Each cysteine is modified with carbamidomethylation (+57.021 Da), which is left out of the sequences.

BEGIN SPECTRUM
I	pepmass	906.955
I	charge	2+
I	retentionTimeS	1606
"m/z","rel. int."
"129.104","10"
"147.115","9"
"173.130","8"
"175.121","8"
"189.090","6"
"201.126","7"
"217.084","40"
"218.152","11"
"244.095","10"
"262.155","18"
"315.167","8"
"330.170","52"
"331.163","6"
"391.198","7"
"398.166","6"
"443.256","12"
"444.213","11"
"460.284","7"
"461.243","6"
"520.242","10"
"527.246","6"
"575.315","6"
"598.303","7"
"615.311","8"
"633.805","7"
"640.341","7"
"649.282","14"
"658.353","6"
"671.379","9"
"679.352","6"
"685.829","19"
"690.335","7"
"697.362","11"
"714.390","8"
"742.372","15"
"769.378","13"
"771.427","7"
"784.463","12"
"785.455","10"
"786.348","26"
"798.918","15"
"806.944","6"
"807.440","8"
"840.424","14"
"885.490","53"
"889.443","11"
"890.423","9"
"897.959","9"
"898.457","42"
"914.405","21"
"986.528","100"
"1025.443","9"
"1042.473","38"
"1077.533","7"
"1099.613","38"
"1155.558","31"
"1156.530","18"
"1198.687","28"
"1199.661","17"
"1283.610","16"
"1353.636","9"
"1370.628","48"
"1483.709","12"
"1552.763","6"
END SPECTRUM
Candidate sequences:
* SELLSQLQQHEEESR | 99%
Theoretical neutral mass: 1811.8650 Da
Bonds covered: 13 of 14
Protein: Small ribosomal subunit protein mS31 (MRPS31, Q92665)
Location: 175-189
Organism: Homo sapiens
Explained peaks: {"173.13": "LS-CO internal", "175.12": "y1", "189.09": "a2", "201.13": "LS internal", "217.08": "b2", "262.16": "y2", "330.17": "b3", "391.20": "y3", "443.26": "b4", "520.24": "y4", "633.81": "y10-NH3^2", "640.34": "b6-H2O", "649.28": "y5", "658.35": "b6", "685.83": "y11^2", "742.37": "y12^2", "771.43": "b7", "786.35": "y6", "798.92": "y13^2", "897.96": "p-H2O^2", "914.41": "y7", "1025.44": "y8-NH3", "1042.47": "y8", "1155.56": "y9", "1283.61": "y10", "1353.64": "y11-NH3", "1370.63": "y11", "1483.71": "y12"}

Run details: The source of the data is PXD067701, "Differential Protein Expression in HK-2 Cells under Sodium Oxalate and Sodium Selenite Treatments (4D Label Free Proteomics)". Organism of origin: Homo sapiens. Conditions of this sample: strain: HK-2; material: cells; treatment: sodium oxalate. The protease used was trypsin. Mass spectrometer: Q Exactive. Fragmentation method: HCD.